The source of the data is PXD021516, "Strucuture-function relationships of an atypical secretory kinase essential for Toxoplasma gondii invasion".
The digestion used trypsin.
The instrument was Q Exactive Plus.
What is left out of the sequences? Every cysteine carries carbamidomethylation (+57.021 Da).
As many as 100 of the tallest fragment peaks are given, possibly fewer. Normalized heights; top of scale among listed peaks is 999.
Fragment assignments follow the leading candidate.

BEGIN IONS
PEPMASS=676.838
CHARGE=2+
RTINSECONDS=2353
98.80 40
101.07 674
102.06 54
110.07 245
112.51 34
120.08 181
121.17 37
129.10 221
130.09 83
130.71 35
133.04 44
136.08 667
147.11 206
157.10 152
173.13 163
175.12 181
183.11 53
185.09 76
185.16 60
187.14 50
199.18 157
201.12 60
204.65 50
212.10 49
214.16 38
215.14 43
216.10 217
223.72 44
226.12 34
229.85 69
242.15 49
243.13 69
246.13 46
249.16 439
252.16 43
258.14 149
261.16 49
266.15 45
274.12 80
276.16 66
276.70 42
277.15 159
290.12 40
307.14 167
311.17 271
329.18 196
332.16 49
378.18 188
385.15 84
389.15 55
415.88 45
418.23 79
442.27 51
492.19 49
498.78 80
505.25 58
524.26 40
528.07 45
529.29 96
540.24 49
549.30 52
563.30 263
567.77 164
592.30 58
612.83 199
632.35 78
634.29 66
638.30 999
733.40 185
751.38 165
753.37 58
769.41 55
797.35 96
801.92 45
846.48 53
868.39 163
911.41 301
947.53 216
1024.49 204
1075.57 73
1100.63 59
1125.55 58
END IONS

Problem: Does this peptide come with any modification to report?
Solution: No.

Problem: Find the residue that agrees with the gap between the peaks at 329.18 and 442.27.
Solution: Gap 113.09: leucine or isoleucine (L/I), residue mass 113.08.

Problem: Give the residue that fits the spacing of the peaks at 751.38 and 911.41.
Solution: The residue matching the gap of 160.03 is cysteine (C) with carbamidomethylation, residue mass 160.03.

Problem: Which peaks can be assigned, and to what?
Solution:
638.30: y5+
101.07: immonium Q
136.08: immonium Y
911.41: y7+
311.17: b3-H2O+
129.10: y1-H2O+
147.11: y1+
1024.49: y8+
329.18: b3+
378.18: y3+
307.14: y2+
751.38: y6+
173.13: a2+
130.09: y1-NH3+
201.12: b2+
183.11: b2-H2O+
442.27: b4+
492.19: internal PYAC
332.16: internal PYA
133.04: immonium C(cam)
290.12: y2-NH3+

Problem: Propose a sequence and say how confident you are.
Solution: ISQICIPYACK
Confidence in the match: high, 99%

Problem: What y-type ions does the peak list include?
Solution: y1, y2, y3, y5, y6, y7 and y8.

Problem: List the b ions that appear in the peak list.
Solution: b2, b3 and b4.